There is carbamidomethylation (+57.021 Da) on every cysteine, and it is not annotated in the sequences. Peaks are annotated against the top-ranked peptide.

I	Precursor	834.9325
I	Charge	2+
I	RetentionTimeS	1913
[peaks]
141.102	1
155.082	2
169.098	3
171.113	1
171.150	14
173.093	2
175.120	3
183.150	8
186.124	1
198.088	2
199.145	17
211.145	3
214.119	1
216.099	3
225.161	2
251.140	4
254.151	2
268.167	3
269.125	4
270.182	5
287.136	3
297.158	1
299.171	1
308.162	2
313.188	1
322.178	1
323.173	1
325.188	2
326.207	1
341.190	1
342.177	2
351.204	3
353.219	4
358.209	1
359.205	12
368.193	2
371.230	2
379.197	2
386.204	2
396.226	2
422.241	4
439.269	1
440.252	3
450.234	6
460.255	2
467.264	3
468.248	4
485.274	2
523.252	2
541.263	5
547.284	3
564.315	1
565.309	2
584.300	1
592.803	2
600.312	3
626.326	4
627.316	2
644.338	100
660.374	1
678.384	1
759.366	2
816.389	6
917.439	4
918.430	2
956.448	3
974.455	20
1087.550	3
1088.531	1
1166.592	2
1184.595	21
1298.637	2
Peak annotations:
m/z 175.120: y1 +R
m/z 359.205: y3 +PS
m/z 460.255: y4 +T
m/z 547.284: y5 +S
m/z 644.338: y6 +P
m/z 759.366: y7 +D
m/z 816.389: y8 +G
m/z 917.439: y9 +T
m/z 974.455: y10 +G
m/z 1087.550: y11 +I
m/z 1184.595: y12 +P
m/z 592.803: y12++
m/z 1298.637: y13 +N
m/z 199.145: b2 +VV
m/z 270.182: b3 +A
m/z 371.230: b4 +T
m/z 485.274: b5 +N
m/z 342.177: y3-NH3
m/z 626.326: y6-H2O
m/z 627.316: y6-NH3
m/z 956.448: y10-H2O
m/z 1166.592: y12-H2O
m/z 353.219: b4-H2O
m/z 467.264: b5-H2O
m/z 468.248: b5-NH3
m/z 564.315: b6-H2O
m/z 678.384: b7-NH3
m/z 171.150: a2
m/z 155.082: AT-H2O internal
m/z 171.113: VA internal
m/z 173.093: AT internal
m/z 183.150: PI-CO internal
m/z 198.088: TN-H2O internal
m/z 211.145: PI internal
m/z 216.099: TN internal
m/z 268.167: PIG internal
m/z 269.125: ATN-H2O internal
m/z 287.136: ATN internal
m/z 325.188: NPI internal
m/z 386.204: VATN internal
m/z 541.263: PIGTGD internal
Ranking:
- VVATNPIGTGDPSTPSR (0.99)
Mods: none
Molecular formula: C70H117N21O26
Precursor error: +1.5 ppm
Explained intensity: 82%
Residues the ladder does not order: P15-S16

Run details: The sample analysed here came from Homo sapiens. The protease used was trypsin. Fragmentation = HCD.